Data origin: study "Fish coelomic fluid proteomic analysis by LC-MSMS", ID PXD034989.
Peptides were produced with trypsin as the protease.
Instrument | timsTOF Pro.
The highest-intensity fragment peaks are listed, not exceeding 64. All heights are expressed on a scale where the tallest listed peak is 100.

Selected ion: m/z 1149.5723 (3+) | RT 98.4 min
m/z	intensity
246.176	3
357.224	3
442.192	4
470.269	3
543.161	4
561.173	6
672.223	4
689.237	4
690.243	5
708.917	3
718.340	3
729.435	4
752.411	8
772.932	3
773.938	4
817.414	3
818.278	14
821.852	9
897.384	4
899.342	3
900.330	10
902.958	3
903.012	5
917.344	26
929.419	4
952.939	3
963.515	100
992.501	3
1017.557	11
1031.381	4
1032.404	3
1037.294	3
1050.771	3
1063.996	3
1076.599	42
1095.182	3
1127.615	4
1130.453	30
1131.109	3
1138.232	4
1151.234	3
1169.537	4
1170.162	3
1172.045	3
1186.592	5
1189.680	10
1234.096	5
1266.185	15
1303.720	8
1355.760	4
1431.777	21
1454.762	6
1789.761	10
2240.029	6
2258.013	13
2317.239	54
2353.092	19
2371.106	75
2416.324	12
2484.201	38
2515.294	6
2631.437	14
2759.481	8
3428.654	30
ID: NDDDTQEVNVGGGINNFLLQNLLPNTEYLVK
Probability: 99%
Modifications: none; Elemental formula: C150H236N40O53; Monoisotopic mass: 3445.7001 Da; Precursor mass error: -1.5 ppm; Intensity explained: 74%; Backbone bonds with an ion: 16 of 30; Order not shown by the fragments: N1-T5, G11-N16, P24-N25, T26-L29, V30-K31
What each peak is:
- y2, 246.18
- internal PNTE, 442.19
- b5-H2O, 543.16
- b5, 561.17
- b6-NH3, 672.22
- b6, 689.24
- internal PNTEYL, 718.34
- y6, 752.41
- y13²⁺, 772.93
- b7, 818.28
- b8-H2O, 899.34
- b8-NH3, 900.33
- y15²⁺, 903.01
- b8, 917.34
- y8, 963.52
- b9, 1031.38
- y9, 1076.60
- b10, 1130.45
- y10, 1189.68
- y11, 1303.72
- y12, 1431.78
- b17, 1789.76
- b21-H2O, 2240.03
- b21, 2258.01
- y21, 2317.24
- b22-H2O, 2353.09
- b22, 2371.11
- y22, 2416.32
- b23, 2484.20